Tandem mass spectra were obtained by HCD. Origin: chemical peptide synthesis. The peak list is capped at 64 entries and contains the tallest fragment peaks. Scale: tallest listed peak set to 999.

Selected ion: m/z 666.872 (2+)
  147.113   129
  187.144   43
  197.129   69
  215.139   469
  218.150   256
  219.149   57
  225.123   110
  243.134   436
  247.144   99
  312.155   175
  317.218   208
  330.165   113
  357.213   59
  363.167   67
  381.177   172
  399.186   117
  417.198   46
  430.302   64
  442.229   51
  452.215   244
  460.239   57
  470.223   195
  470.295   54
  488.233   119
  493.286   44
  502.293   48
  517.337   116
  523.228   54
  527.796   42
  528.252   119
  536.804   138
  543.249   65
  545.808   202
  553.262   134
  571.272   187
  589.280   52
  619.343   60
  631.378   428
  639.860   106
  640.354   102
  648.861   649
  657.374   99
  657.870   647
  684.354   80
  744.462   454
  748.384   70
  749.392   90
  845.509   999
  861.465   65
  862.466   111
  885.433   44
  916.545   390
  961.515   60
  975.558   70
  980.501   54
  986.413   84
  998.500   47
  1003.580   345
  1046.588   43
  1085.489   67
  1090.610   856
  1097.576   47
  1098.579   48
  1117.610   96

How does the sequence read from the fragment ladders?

A precursor at m/z 666.872 with charge 2+ means a neutral mass of 1331.729 Da.

Series: y; read from: C-terminus; start: water plus a proton (19.018):
y1 147.113: +128.095 = K
y2 218.150: +71.037 = A
y3 317.218: +99.068 = V
y4 430.302: +113.084 = L/I
y5 517.337: +87.035 = S
y6 631.378: +114.041 = N
y7 744.462: +113.084 = L/I
y8 845.509: +101.047 = T
y9 916.545: +71.036 = A
y10 1003.580: +87.035 = S
y11 1090.610: +87.030 = S
Intact peptide (MH+) less the final y ion: 242.13 = possibly E + L/I, or K + N (order not shown)

b-ion series, N-terminus onward, starting at 1.007 (a proton):
b2 243.134: +242.127 = possibly E + L/I, or K + N (order not shown)
b3 330.165: +87.031 = S
b4 417.198: +87.033 = S
b5 488.233: +71.035 = A
b6 589.280: +101.047 = T

What the steps support is {242.127}SSATLNSLVAK; they leave the rest open. L is written for L/I.

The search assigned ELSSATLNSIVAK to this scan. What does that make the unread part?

The gap of 242.127 is EL, calculated 242.127.
The whole peptide comes to 1331.730 Da, against 1331.729 measured.

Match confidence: near certain
Peak annotations: y1 = 147.11, a2 = 215.14, y2 = 218.15, b2-H2O = 225.12, b2 = 243.13, b3-H2O = 312.16, y3 = 317.22, b3 = 330.17, b4-H2O = 399.19, b4 = 417.20, y4 = 430.30, a5 = 460.24, b5-H2O = 470.22, b5 = 488.23, y10-H2O²⁺ = 493.29, y10²⁺ = 502.29, y5 = 517.34, y11-H2O²⁺ = 536.80, y11²⁺ = 545.81, b6-H2O = 571.27, b6 = 589.28, y6 = 631.38, precursor-H2O²⁺ = 657.87, b7-H2O = 684.35, y7 = 744.46, y8 = 845.51, b9-H2O = 885.43, y9 = 916.55, y10 = 1003.58, y11 = 1090.61, b11-H2O = 1097.58, b11-H2O 13C = 1098.58
Further peaks fit a co-eluting peptide: LTAALLESTANVK (2+), giving b4 = 357.21, b5 = 470.30, y6 = 619.34, y7 = 748.38, y8 = 861.47